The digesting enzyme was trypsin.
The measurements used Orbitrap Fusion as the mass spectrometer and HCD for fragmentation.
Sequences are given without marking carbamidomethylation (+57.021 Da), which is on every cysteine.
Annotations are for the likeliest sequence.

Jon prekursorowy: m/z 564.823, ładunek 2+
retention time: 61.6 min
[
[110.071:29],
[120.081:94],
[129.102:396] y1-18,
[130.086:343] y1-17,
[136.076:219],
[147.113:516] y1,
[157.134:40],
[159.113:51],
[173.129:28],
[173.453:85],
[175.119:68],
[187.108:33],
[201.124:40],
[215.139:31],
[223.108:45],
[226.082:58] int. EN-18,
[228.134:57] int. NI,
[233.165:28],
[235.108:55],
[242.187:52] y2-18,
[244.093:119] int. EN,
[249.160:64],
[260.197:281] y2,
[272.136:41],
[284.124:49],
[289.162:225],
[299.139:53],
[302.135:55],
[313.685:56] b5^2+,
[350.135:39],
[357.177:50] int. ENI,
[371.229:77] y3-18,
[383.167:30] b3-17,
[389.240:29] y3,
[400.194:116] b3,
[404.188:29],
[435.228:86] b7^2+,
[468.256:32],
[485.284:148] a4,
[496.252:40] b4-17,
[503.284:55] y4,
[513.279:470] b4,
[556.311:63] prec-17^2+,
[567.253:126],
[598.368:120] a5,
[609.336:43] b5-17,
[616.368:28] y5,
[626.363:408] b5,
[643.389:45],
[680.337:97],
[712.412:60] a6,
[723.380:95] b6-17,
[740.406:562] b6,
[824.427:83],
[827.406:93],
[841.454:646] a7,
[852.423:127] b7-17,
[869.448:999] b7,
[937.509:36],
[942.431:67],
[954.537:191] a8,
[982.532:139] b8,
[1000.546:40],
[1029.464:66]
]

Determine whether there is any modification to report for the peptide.
No reportable modification.

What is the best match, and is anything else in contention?
RENILNELK
ID confidence: 0.99

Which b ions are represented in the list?
b3, b4, b5, b6, b7 and b8.

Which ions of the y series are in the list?
y1, y2, y3, y4 and y5.